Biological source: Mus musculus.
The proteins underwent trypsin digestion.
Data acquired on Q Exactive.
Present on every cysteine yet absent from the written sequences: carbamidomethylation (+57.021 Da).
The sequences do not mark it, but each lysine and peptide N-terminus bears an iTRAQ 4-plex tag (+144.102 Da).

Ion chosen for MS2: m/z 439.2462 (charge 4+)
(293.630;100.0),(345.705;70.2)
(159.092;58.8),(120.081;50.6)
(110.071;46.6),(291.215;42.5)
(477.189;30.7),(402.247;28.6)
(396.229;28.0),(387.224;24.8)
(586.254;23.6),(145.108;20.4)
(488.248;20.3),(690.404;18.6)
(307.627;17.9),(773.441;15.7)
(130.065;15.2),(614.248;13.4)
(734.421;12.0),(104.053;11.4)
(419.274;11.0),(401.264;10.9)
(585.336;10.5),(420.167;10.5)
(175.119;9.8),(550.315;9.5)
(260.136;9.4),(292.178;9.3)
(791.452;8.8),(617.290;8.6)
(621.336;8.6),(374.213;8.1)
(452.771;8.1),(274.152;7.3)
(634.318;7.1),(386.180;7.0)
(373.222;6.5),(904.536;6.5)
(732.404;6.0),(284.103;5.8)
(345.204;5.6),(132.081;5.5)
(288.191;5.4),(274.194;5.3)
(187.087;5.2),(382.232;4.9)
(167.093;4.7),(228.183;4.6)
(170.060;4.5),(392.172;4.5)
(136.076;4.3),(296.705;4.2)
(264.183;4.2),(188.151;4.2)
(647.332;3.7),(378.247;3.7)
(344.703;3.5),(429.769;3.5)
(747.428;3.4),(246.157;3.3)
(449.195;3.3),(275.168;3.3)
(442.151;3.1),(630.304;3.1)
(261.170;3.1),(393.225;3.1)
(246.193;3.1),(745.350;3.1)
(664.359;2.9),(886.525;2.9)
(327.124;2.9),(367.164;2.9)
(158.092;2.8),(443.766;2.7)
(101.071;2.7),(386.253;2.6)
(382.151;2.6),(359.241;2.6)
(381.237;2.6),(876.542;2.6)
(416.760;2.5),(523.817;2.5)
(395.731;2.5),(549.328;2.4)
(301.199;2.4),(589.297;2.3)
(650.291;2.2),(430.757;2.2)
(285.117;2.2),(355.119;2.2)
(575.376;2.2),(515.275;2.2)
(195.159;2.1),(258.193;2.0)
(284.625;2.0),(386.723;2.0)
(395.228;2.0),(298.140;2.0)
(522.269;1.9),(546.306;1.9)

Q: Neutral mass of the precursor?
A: Result 1752.956 Da; calc: (m/z − 1.00728) × 4.

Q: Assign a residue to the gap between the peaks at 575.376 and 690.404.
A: The step is 115.028; aspartate (D) has residue mass 115.027 and matches it.

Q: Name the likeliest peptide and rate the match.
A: KSADTLWNMQK
How sure: 99%

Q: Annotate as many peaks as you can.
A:
y1 291.215
y2 419.274
y3 550.315
y4 664.359
b3 575.376
b3(2+) 288.191
b4 690.404
b4(2+) 345.705
b5 791.452
b5(2+) 396.229
b6 904.536
b6(2+) 452.771
y2-H2O 401.264
y2-NH3 402.247
y4-NH3 647.332
b5-H2O 773.441
b5-H2O(2+) 387.224
b6-H2O 886.525
b6-H2O(2+) 443.766
a6 876.542
imm(Q) 101.071
imm(M) 104.053
imm(W) 159.092
tag ion 145.108

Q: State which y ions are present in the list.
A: y1, y2, y3 and y4.

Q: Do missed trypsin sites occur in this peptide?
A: Missed sites: 1, after K1.